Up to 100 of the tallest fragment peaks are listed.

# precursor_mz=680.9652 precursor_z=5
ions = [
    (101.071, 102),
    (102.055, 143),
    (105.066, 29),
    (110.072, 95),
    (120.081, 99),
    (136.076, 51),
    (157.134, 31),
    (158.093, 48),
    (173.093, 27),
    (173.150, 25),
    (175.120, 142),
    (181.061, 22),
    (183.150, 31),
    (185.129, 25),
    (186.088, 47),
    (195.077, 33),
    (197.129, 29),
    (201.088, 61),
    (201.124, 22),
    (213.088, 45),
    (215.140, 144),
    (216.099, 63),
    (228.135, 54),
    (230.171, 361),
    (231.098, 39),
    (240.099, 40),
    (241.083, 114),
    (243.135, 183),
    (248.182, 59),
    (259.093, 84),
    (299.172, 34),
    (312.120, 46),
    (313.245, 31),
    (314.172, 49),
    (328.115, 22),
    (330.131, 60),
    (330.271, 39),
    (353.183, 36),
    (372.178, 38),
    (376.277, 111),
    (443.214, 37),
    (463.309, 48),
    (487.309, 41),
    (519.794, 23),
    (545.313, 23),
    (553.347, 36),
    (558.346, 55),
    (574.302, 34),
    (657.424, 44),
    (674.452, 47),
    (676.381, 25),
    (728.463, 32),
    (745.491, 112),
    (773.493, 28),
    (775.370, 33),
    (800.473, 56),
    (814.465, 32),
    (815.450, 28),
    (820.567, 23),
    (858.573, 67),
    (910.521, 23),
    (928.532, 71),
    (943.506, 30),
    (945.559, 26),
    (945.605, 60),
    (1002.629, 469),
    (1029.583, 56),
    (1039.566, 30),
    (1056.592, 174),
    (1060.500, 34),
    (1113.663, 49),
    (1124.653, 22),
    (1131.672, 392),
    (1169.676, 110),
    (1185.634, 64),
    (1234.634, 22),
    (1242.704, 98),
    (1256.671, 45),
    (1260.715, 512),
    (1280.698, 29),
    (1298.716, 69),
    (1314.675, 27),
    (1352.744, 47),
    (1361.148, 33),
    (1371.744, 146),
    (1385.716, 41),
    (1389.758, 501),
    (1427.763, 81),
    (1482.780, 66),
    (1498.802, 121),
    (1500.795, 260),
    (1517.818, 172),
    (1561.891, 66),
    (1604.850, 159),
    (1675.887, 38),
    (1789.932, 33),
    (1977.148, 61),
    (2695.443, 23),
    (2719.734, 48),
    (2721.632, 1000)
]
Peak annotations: immonium Q 101.071; immonium E 102.055; internal AL-CO 157.134; y1-NH3 158.093; internal EA-CO 173.093; y1 175.120; internal AL 185.129; internal NA 186.088; internal EA 201.088; internal SL 201.124; a2 215.140; internal SQ 216.099; internal LN 228.135; cleaved tag 230.171; internal EE-CO 231.098; internal EE-H2O 241.083; b2 243.135; internal EE 259.093; internal ALN 299.172; internal EAE-H2O 312.120; b3 314.172; internal EAE 330.131; internal LEE 372.178; b4 443.214; internal EK[TMT6plex] 487.309; b7-H2O²⁺ 519.794; internal AEK[TMT6plex] 558.346; y4-NH3 657.424; y4 674.452; y5-NH3 728.463; y5 745.491; b5 800.473; y6 858.573; b6-H2O 910.521; b6 928.532; y16-NH3²⁺ 943.506; y7 945.605; y8 1002.629; b7-NH3 1039.566; b7 1056.592; y9-H2O 1113.663; y9 1131.672; b8 1169.676; y10-H2O 1242.704; y10 1260.715; b9-H2O 1280.698; b9 1298.716; y11-H2O 1371.744; y11 1389.758; b10 1427.763; b11 1498.802; y12-NH3 1500.795; y12 1517.818; y13 1604.850; y14 1675.887; y15 1789.932
Top candidate: LEAEK[TMT6plex]QQLEEALNASQEEEGSLAAAK[TMT6plex]R (confident)
Mods: a TMT 6/10/11-plex tag on K5 and a TMT 6/10/11-plex tag on K26; Share of listed intensity explained: 68%; Bond coverage: 23 of 26; Protein: Cingulin (CGN, Q9P2M7); Residues: 770-796; Species: Homo sapiens; Neutral mass: 3399.790 Da; Order not fixed by the main ion series: L1-E2, A24-K26

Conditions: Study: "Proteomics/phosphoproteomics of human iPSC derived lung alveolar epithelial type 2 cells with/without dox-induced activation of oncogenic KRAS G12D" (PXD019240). The sample originates from Homo sapiens. Recorded for this sample: strain: iPSC line with NKX2-1 GFP and SFTPC tdTomato reporters; material: iPSC-derived alveolar epithelial type 2 cells; genotype: doxycycline-inducible KRAS G12D in AAVS1; extract: whole proteome; tmt mix: doxycycline vs vehicle. Protease for the digest: trypsin. Source instrument: Q Exactive HF-X. The software merged each recognised isotope cluster into one peak at charge 1.